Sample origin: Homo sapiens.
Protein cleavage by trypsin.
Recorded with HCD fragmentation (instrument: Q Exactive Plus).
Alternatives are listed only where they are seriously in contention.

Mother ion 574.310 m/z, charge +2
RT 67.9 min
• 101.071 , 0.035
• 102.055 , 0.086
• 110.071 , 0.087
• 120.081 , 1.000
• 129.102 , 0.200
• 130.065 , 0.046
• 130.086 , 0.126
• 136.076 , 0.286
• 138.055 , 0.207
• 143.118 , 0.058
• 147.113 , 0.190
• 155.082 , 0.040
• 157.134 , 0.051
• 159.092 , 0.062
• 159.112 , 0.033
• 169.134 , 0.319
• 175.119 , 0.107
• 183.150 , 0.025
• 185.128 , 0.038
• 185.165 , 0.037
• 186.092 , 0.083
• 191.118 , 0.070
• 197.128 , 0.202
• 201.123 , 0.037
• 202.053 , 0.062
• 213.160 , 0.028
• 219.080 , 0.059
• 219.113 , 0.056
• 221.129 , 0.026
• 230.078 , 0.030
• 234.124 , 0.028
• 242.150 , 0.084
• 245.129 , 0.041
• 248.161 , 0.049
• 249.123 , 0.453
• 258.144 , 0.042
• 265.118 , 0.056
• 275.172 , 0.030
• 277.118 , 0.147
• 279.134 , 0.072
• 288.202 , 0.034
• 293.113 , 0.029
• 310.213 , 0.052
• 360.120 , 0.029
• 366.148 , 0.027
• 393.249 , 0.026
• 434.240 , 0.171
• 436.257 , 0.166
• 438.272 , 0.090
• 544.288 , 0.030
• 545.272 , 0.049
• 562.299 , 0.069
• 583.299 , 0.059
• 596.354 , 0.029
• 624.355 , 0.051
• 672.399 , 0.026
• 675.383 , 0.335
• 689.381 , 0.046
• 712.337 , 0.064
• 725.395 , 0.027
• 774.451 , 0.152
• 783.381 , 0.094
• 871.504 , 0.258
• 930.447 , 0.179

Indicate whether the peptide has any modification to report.
The answer is no.

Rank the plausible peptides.
FEPVLQWTK 99%

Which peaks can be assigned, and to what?
101.071 imm(Q); 102.055 imm(E); 120.081 imm(F); 129.102 y(1)-H2O; 130.086 y(1)-NH3; 147.113 y(1); 159.092 imm(W); 169.134 int. PV-CO; 185.165 int. VL-CO; 197.128 int. PV; 213.160 int. VL; 242.150 int. LQ; 248.161 y(2); 249.123 a(2); 277.118 b(2); 310.213 int. PVL; 434.240 y(3); 436.257 y(7)(2+); 438.272 int. PVLQ; 544.288 y(4)-H2O; 545.272 y(4)-NH3; 562.299 y(4); 624.355 int. PVLQW; 675.383 y(5); 725.395 int. PVLQWT; 774.451 y(6); 871.504 y(7)

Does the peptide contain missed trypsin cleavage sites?
It has none.

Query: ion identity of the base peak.
m/z 120.081 corresponds to imm(F), i.e. the immonium ion of phenylalanine.

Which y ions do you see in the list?
y1, y2, y3, y4, y5, y6 and y7.